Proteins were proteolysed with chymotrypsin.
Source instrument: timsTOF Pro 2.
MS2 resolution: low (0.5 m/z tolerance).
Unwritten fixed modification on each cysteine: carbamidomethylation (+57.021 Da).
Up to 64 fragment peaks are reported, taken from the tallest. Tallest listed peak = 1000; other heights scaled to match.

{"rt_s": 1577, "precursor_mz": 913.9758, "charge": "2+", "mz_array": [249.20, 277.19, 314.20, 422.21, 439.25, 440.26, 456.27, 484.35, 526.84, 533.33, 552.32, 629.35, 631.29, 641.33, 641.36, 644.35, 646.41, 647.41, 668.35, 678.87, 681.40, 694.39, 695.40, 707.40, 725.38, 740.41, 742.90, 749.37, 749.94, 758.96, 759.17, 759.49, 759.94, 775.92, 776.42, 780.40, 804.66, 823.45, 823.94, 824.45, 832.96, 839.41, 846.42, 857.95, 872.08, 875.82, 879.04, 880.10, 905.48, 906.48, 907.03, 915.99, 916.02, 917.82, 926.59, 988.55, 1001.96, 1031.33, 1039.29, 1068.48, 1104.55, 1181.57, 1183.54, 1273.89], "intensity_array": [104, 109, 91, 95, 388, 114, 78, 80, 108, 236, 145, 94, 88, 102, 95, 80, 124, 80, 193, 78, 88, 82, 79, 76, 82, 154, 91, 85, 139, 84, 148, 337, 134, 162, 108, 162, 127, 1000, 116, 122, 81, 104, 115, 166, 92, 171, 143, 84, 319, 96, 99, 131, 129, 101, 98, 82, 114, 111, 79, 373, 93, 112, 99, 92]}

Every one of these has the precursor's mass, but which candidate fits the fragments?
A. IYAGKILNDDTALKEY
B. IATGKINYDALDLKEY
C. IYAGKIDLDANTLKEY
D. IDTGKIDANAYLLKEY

A, sequence IYAGKILNDDTALKEY. b and y ions matched to peaks: 16 for A, 8 for B, 12 for C and 7 for D.

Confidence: 0.99
Identified fragments: 249.20 a2 | 277.19 b2 | 422.21 y3-NH3 | 439.25 y3 | 440.26 y3+i | 533.33 b5 | 552.32 y4 | 629.35 b6-NH3 | 646.41 b6 | 707.40 y6-NH3 | 740.41 y13(2+) | 759.49 b7 | 775.92 y14(2+) | 823.45 b15(2+) | 839.41 y7 | 988.55 b9 | 1068.48 y9 | 1181.57 y10